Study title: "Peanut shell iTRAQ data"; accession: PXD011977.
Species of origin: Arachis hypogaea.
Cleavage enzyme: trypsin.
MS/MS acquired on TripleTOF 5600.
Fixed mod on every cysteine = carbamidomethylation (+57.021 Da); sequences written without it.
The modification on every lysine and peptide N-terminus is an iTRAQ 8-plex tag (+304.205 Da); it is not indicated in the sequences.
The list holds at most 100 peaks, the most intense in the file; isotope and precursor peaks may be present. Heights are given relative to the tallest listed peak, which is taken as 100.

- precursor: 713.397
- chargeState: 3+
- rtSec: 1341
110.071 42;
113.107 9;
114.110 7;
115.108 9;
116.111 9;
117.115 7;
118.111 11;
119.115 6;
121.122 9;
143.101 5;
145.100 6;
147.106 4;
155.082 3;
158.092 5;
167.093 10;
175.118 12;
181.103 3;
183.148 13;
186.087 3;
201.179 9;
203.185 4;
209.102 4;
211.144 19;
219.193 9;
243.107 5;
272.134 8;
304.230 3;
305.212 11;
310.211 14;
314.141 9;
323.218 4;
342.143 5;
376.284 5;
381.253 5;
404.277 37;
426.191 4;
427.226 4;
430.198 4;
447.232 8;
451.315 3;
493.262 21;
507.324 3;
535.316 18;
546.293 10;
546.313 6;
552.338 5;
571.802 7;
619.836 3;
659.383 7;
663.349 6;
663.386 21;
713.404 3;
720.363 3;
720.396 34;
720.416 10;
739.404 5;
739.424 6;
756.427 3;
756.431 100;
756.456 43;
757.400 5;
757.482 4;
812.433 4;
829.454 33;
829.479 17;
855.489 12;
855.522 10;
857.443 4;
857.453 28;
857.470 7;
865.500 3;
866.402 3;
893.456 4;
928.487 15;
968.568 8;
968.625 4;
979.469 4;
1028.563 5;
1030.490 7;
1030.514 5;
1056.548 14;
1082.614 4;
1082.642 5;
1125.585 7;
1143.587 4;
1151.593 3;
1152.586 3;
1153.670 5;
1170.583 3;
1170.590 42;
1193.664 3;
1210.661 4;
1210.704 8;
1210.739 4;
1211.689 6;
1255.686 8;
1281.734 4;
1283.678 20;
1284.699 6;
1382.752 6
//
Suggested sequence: VMQGHAGANLVPLVASNR
Confidence in the match: near certain, 99%
Intensity explained: 66% | Order not shown by the fragments: A15-N17
Explained peaks: y1 = 175.118, y4 = 447.232, y5 = 546.293, y6 = 659.383, y7 = 756.431, y8 = 855.489, y9 = 968.568, y10 = 1082.642, y11 = 1153.670, y12 = 1210.704, y13 = 1281.734, b1 = 404.277, b2 = 535.316, b3 = 663.386, b4 = 720.396, b5 = 857.453, b6 = 928.487, b7^2 = 493.262, b8 = 1056.548, b9 = 1170.590, b10 = 1283.678, b11 = 1382.752, y1-NH3 = 158.092, y2-NH3 = 272.134, y4-NH3 = 430.198, y7-NH3 = 739.404, y12-NH3 = 1193.664, b9-H2O = 1152.586, a1 = 376.284, a2 = 507.324, a8 = 1028.563, a10 = 1255.686, internal PL-CO = 183.148, internal QG = 186.087, internal HA = 209.102, internal PL = 211.144, internal GAN = 243.107, internal LVP = 310.211, imm(H) = 110.071, whole tag = 305.212, tag reporter = 113.107, tag reporter = 114.110, tag reporter = 115.108, tag reporter = 116.111, tag reporter = 117.115, tag reporter = 118.111, tag reporter = 119.115, tag reporter = 121.122